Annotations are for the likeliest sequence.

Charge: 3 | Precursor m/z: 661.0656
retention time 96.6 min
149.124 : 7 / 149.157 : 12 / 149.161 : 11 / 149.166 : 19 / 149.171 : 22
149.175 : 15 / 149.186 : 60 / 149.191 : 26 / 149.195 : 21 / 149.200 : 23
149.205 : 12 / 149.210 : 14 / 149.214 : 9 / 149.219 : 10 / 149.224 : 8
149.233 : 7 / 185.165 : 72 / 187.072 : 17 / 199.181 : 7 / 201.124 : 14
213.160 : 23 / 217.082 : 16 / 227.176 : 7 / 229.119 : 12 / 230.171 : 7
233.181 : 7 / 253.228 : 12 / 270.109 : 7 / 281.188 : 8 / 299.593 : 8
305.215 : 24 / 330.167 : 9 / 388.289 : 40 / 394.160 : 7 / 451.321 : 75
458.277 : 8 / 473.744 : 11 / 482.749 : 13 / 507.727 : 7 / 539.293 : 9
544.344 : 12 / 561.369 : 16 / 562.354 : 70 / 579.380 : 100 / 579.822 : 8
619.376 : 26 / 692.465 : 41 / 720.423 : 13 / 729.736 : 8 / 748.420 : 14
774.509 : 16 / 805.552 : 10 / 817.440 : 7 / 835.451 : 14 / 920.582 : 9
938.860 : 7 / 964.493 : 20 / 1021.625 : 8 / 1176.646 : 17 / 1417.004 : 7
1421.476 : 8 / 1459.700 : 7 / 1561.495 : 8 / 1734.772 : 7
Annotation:
a_2	185.17
b_2	213.16
tag ion	305.22
int. TDL	330.17
y_1	451.32
y_2-H2O	561.37
y_2-NH3	562.35
y_2	579.38
b_8-H2O 2+	579.82
int. EK[TMTpro]G	619.38
y_3	692.47
int. K[TMTpro]GET	720.42
int. EK[TMTpro]GE	748.42
b_4	774.51
y_4	805.55
y_5	920.58
y_6	1021.63
b_8	1176.65
Candidates, best first:
  LVEK[TMTpro]GETDLIQK[TMTpro]	99%
Mods: a TMTpro tag on K4 and a TMTpro tag on K12
Formula: C76[13C]14H155N17[15N]4O27
Backbone bonds with an ion: 8 of 11
Source protein: Leucine-rich PPR motif-containing protein, mitochondrial (Lrpprc, Q6PB66)
Residues: 864-875
Organism: Mus musculus
Neutral mass: 1980.175 Da

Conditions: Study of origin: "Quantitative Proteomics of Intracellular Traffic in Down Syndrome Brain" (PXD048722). The sample originates from Mus musculus. Sample details: strain: Ts65Dn x B6C3F1 offspring; material: cerebral cortex synaptic fraction; extract: Triton-insoluble synaptic fraction. Digest: trypsin. Measured on Orbitrap Fusion.